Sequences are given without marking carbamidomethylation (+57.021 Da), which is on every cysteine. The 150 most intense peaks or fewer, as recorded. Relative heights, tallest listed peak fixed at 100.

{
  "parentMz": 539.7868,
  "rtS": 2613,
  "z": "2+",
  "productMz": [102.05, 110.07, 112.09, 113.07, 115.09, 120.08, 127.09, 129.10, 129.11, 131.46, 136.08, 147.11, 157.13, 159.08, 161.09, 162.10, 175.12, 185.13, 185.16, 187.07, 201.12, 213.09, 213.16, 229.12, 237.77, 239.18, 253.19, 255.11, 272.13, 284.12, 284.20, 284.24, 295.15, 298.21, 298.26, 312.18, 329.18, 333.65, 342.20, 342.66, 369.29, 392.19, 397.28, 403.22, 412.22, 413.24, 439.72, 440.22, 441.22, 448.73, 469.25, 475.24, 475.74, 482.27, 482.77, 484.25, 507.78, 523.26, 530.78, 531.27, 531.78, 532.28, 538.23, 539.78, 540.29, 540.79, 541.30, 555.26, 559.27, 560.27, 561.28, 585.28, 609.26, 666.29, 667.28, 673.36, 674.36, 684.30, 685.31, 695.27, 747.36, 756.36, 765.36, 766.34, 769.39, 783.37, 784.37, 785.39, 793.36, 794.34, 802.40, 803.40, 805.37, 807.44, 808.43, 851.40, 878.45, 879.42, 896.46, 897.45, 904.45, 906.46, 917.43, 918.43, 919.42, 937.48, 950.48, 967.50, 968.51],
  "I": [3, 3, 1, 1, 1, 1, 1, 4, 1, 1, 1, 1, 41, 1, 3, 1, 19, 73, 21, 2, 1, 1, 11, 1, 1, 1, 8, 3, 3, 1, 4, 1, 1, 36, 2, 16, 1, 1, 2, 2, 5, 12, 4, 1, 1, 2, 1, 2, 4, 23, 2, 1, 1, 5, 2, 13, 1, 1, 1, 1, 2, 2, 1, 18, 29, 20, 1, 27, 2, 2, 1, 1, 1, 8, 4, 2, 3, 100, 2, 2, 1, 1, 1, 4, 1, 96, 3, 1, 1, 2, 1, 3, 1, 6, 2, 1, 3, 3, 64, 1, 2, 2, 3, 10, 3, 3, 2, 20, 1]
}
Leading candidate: LALPENEHR
Chance of being right: 0.99
Mods: none | Elemental formula: C46H75N15O15 | Bond coverage: 7 of 8 | Stretches of unproven order: L1-A2
Matched peaks:
  102.05 imm E
  110.07 imm H
  112.09 imm R-NH3
  129.11 imm R
  157.13 a(2)
  175.12 y(1)
  185.13 b(2)
  295.15 y(2)-NH3
  298.21 b(3)
  312.18 y(2)
  333.65 y(5)-H2O++
  342.66 y(5)++
  441.22 y(3)
  530.78 precursor-H2O++
  531.27 precursor-NH3++
  539.78 precursor++
  555.26 y(4)
  666.29 y(5)-H2O
  667.28 y(5)-NH3
  684.30 y(5)
  685.31 y(5) 13C
  904.45 b(8)

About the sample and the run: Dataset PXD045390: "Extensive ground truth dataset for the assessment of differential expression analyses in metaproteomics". Enzyme used for proteolysis: trypsin. Note that the data were acquired on Orbitrap Exploris 480 with HCD fragmentation.